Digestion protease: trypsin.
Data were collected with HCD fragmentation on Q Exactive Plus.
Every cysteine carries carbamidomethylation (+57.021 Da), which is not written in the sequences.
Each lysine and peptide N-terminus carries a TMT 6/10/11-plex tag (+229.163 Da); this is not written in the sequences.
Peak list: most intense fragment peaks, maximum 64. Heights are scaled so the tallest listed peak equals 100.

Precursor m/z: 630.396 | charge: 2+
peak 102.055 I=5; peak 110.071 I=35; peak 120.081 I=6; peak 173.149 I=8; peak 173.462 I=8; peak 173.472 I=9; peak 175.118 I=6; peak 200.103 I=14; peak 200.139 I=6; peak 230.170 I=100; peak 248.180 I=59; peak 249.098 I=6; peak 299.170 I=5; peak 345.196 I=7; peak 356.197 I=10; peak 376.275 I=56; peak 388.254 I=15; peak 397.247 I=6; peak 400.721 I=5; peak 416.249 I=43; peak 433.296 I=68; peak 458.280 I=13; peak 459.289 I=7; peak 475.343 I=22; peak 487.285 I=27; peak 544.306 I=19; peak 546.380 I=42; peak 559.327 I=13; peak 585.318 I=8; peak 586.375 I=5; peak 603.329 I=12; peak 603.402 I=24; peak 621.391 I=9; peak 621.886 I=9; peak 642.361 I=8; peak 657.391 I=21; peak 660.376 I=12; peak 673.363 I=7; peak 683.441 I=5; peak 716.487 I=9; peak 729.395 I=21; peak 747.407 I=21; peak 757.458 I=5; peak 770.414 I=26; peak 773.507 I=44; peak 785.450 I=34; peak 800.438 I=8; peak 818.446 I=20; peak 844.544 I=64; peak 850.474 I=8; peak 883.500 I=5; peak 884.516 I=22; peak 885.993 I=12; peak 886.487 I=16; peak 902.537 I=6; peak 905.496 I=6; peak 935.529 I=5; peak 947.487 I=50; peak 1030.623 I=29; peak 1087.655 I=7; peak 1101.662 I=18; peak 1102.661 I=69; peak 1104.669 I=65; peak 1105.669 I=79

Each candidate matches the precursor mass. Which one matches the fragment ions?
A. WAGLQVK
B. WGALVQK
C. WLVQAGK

A

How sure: 99%
What each peak is: 376.275: y1 | 475.343: y2 | 603.402: y3 | 716.487: y4 | 773.507: y5 | 844.544: y6 | 416.249: b1 | 487.285: b2 | 544.306: b3 | 657.391: b4 | 785.450: b5 | 884.516: b6 | 586.375: y3-NH3 | 388.254: a1 | 459.289: a2 | 757.458: a5 | 621.391: prec-H2O^2 | 621.886: prec-NH3^2 | 299.170: int(GLQ) | 230.170: cleaved tag